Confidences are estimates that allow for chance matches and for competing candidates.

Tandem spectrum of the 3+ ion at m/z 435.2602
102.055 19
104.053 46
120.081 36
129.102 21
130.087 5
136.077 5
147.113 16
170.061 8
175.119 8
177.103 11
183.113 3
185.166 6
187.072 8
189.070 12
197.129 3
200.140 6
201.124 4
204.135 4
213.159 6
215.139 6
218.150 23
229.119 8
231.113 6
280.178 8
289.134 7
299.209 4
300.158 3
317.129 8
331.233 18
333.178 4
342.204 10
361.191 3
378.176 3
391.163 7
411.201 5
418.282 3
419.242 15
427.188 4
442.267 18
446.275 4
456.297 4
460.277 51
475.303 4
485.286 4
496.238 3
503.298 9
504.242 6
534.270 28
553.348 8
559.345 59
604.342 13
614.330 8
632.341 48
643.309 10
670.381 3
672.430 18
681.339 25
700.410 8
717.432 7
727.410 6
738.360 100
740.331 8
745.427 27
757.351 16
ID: KIGFGELVEIAK
Estimated probability: 99%
Could also be: nothing close
Molecular formula: C61H102N14O17
Theoretical neutral mass: 1302.7547 Da
Mass error: +3.1 ppm
Intensity explained: 56%
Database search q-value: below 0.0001
Source protein: Aldehyde dehydrogenase (Pyrroloquinoline-quinone) (Celly_1798, F0RBY7)
Residues the ladder does not order: K1-G3
Fragment matches: 559.35 y(5), 460.28 y(4), 632.34 b(6), 120.08 immonium F, 745.43 b(7), 218.15 y(2), 129.10 y(1)-H2O, 102.06 immonium E, 331.23 y(3), 672.43 y(6), 442.27 y(4)-H2O, 147.11 y(1), 604.34 a(6), 342.20 int(ELV), 503.30 b(5), 614.33 b(6)-H2O, 229.12 int(VE), 187.07 int(GE), 280.18 y(5)^2+, 717.43 a(7), 391.16 int(GFGE), 185.17 int(LV-CO), 727.41 b(7)-H2O, 213.16 int(LV), 200.14 y(2)-H2O, 130.09 y(1)-NH3, 475.30 a(5), 201.12 y(2)-NH3, 485.29 b(5)-H2O, 299.21 b(3), 446.28 b(4), 418.28 a(4), 300.16 int(GEL)

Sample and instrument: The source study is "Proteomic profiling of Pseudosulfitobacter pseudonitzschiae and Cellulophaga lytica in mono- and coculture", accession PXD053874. The study covers Cellulophaga lytica and Pseudosulfitobacter pseudonitzschiae. Proteins were cut into peptides with trypsin. Data were collected with HCD fragmentation on Orbitrap Exploris 480.